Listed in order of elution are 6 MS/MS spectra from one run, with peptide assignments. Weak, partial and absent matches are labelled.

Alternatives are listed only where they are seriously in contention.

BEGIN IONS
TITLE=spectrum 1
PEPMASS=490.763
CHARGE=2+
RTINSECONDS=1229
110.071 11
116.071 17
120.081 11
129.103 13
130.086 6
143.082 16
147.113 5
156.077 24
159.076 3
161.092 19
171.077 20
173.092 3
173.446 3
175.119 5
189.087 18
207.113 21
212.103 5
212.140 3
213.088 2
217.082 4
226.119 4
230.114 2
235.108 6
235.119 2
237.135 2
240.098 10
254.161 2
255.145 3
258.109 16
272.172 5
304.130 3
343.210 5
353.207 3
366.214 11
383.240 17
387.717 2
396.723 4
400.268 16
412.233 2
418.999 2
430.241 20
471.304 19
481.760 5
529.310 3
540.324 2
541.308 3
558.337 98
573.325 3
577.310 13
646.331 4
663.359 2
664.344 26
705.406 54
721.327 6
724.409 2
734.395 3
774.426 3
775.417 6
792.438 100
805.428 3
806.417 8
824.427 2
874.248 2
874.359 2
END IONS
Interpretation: STSFSAPRK
ID confidence: 98%
Fragment ions: [(120.081, "immonium F"), (129.103, "y1-H2O+"), (130.086, "y1-NH3+"), (147.113, "y1+"), (159.076, "internal SA"), (161.092, "a2+"), (171.077, "b2-H2O+"), (189.087, "b2+"), (207.113, "internal SF-CO"), (235.108, "internal SF"), (254.161, "internal PR"), (258.109, "b3-H2O+"), (353.207, "y6++"), (383.240, "y3-NH3+"), (387.717, "y7-H2O++"), (396.723, "y7++"), (400.268, "y3+"), (412.233, "internal SAPR"), (471.304, "y4+"), (481.760, "p-H2O++"), (540.324, "y5-H2O+"), (541.308, "y5-NH3+"), (558.337, "y5+"), (705.406, "y6+"), (774.426, "y7-H2O+"), (775.417, "y7-NH3+"), (792.438, "y7+")]

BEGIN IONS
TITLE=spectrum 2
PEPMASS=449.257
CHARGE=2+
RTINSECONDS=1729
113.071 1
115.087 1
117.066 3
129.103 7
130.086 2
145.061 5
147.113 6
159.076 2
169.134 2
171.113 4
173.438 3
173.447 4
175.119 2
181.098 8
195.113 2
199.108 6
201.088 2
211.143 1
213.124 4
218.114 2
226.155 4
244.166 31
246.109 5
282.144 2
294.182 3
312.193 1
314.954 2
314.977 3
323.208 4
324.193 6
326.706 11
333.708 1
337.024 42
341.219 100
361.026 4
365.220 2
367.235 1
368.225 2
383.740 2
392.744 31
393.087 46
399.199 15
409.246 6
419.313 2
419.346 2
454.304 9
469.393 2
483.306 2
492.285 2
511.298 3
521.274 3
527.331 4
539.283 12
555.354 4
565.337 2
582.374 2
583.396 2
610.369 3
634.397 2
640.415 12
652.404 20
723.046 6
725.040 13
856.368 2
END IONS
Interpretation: SGTPTLPPK
ID confidence: 99%
Fragment ions: [(117.066, "a2+"), (129.103, "y1-H2O+"), (130.086, "y1-NH3+"), (145.061, "b2+"), (147.113, "y1+"), (159.076, "internal GT"), (171.113, "internal TP-CO"), (181.098, "internal TP-H2O"), (195.113, "internal PP"), (199.108, "internal TP"), (211.143, "internal LP"), (218.114, "a3+"), (226.155, "y2-H2O+"), (244.166, "y2+"), (246.109, "b3+"), (294.182, "internal PTL-H2O"), (312.193, "internal PTL"), (323.208, "y3-H2O+"), (324.193, "y3-NH3+"), (326.706, "y6++"), (341.219, "y3+"), (368.225, "y7-H2O++"), (409.246, "internal PTLP"), (454.304, "y4+"), (539.283, "b6-H2O+"), (555.354, "y5+"), (634.397, "y6-H2O+"), (652.404, "y6+")]

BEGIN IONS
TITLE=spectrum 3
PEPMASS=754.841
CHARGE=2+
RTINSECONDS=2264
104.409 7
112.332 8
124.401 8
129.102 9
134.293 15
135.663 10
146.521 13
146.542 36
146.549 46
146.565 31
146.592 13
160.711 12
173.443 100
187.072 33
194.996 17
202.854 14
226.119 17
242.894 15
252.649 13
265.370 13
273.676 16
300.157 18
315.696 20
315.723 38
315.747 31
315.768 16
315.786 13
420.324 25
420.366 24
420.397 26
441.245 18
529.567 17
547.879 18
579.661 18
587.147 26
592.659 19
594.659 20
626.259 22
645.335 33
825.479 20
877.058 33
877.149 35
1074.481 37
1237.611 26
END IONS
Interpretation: unidentified

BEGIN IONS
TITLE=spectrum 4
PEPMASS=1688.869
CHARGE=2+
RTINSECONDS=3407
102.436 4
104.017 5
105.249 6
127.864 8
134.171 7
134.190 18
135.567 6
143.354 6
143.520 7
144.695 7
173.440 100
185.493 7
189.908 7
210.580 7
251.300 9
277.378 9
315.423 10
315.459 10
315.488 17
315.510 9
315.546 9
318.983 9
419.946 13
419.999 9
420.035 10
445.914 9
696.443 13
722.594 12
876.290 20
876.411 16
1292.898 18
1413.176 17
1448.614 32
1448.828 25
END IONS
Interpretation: unassigned

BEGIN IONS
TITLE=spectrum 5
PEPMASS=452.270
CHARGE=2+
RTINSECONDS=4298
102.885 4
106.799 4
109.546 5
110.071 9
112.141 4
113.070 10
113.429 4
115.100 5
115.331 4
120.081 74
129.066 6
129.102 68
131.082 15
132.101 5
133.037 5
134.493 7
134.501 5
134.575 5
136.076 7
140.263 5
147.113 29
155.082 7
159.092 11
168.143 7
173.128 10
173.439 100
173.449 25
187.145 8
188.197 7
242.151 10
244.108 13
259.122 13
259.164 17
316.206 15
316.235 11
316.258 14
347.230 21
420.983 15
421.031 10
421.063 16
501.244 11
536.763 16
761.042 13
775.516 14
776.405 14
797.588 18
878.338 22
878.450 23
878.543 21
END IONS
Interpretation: no peptide assigned

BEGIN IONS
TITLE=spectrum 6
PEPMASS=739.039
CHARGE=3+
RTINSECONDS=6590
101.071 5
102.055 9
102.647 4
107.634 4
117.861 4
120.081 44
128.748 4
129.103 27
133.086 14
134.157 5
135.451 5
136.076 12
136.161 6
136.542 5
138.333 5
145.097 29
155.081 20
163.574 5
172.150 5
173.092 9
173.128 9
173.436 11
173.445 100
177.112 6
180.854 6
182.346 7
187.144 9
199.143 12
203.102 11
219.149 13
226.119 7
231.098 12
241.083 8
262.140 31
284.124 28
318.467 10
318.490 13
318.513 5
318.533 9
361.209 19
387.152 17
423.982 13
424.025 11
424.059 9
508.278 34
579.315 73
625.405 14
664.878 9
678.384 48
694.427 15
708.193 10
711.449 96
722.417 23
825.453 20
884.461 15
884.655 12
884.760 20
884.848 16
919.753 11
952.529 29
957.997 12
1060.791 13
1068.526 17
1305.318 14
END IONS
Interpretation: ATEEQLKTVM[Oxidation]ENFVAFVDK
ID confidence: 90%
Fragment ions: [(101.071, "immonium Q"), (102.055, "immonium E"), (120.081, "immonium F"), (129.103, "y1-H2O+"), (145.097, "a2+"), (155.081, "b2-H2O+"), (173.092, "b2+"), (262.140, "y2+"), (284.124, "b3-H2O+"), (361.209, "y3+"), (387.152, "internal EEQ"), (508.278, "y4+"), (579.315, "y5+"), (678.384, "y6+"), (825.453, "y7+"), (884.461, "y15-NH3++")]

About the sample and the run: Sampled organism(s): Homo sapiens. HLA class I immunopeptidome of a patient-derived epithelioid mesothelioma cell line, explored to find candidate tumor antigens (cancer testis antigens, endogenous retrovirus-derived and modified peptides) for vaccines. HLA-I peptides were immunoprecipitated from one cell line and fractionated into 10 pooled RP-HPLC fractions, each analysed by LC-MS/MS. Sample preparation did not include digestion with a protease. The measurements were made on Orbitrap Fusion.